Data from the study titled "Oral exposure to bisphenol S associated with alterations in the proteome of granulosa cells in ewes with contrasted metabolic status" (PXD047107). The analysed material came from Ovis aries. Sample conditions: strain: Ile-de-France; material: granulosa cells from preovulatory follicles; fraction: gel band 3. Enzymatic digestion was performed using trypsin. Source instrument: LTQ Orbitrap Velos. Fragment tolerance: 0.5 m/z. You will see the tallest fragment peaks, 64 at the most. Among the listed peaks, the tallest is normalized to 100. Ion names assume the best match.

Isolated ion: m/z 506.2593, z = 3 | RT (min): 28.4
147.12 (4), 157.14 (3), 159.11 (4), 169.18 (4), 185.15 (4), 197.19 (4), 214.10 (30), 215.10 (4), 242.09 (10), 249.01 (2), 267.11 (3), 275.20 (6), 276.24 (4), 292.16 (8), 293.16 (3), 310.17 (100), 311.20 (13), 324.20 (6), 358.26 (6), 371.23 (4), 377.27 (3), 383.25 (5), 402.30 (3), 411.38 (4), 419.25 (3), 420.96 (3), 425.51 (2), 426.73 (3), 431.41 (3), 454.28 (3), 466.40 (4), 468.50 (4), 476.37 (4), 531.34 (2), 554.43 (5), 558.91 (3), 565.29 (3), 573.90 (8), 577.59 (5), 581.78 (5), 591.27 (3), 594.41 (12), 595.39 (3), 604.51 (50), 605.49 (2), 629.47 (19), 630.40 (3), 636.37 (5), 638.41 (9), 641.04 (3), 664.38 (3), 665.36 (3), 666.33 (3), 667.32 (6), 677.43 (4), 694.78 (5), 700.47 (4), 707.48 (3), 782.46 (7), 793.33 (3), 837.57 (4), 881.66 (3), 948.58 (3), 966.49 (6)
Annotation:
- y1, 147.12
- a2, 214.10
- b2, 242.09
- y2-H2O, 292.16
- y2, 310.17
- b3, 371.23
- y9^2, 573.90
- b10^2, 604.51
- y10-H2O^2, 629.47
- b5, 636.37
- y10^2, 638.41
- y5, 667.32
- y6, 782.46
Proposed peptide: [Carbamidomethyl]-ALEHKVDLEDYK
Certainty: 0.85
Runners-up: other - 0.15
Chemical formula: C67H105N17O23
Precursor error: -0.6 ppm
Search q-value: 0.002
Observed mass: 1515.756 Da
Residues the ladder does not order: A1-L2, H4-K5, L8-D10